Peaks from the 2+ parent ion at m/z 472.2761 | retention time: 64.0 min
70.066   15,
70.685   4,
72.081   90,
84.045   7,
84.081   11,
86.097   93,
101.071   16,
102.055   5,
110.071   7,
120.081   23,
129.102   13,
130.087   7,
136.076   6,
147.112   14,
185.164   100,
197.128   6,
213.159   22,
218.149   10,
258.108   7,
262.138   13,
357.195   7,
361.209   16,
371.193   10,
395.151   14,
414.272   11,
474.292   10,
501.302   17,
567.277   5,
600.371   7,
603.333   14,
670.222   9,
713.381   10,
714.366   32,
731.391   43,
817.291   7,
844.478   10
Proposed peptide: VIQEIVDK
Confidence in the match: 0.99
Elemental formula: C42H74N10O14; Monoisotopic mass: 942.5386 Da; Error: -1.0 ppm; Bond coverage: 7 of 7; Precursor neutral mass: 942.538 Da
Fragment annotation:
- 185.164: a2
- 86.097: L/I immonium
- 72.081: V immonium
- 731.391: y6
- 714.366: y6-NH3
- 213.159: b2
- 101.071: Q immonium
- 361.209: y3
- 147.112: y1
- 603.333: y5
- 129.102: y1-H2O
- 262.138: y2
- 84.081: K-NH3 immonium
- 713.381: y6-H2O
- 844.478: y7
- 474.292: y4
- 371.193: internal IQE
- 258.108: internal QE
- 84.045: E-H2O immonium
- 357.195: y6-H2O++
- 130.087: y1-NH3
- 102.055: E immonium

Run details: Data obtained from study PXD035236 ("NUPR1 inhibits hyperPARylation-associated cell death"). Sample from Homo sapiens. Cleaved with trypsin. The mass spectrometer used was Q Exactive Plus, with HCD as the fragmentation method.